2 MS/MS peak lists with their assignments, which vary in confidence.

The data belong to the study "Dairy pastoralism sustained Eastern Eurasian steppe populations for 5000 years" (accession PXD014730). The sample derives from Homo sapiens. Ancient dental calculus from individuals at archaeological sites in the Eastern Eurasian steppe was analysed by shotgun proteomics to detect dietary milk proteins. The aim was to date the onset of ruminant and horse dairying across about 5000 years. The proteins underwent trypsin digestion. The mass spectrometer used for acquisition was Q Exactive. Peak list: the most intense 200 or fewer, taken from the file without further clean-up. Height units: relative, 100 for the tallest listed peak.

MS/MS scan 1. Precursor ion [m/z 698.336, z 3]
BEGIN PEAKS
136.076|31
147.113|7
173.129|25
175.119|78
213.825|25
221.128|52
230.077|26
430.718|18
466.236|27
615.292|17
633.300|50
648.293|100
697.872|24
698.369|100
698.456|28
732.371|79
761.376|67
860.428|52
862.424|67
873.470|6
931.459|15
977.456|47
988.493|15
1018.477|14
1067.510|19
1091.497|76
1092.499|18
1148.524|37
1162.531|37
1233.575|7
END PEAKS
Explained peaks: 175.119 (y1+) | 931.459 (y8+) | 466.236 (y8++) | 1018.477 (y9+) | 1233.575 (y11+) | 732.371 (b7+) | 860.428 (b8+) | 988.493 (b9+) | 1162.531 (b11+)
Rank 1: ADVVM[+15.9949]VTQQSSDGWLEGVR
Reliability: strong, 90%
Explained intensity: 28% | Cleavages seen: 6 of 18 | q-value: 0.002 | Protein: Rho guanine nucleotide exchange factor 5 (ARHGEF5, Q12774)

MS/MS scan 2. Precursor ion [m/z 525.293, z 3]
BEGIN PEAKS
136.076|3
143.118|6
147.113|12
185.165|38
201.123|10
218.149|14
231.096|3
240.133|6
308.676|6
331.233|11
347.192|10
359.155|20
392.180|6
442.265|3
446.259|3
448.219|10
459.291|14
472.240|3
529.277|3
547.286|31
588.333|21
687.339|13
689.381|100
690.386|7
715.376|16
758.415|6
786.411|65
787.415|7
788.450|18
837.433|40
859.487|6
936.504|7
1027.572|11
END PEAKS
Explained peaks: 147.113 (y1+) | 218.149 (y2+) | 240.133 (y4++) | 715.376 (y6+) | 786.411 (y7+) | 588.333 (y10++) | 788.450 (b7+) | 859.487 (b8+) | 201.123 (a2+) | 136.076 (imm Y) | 787.415 (y7+ iso1)
Rank 1: DIAVLLYAHVNFAK
Reliability: moderate, 75%
Other contenders: other (very weak, 25%)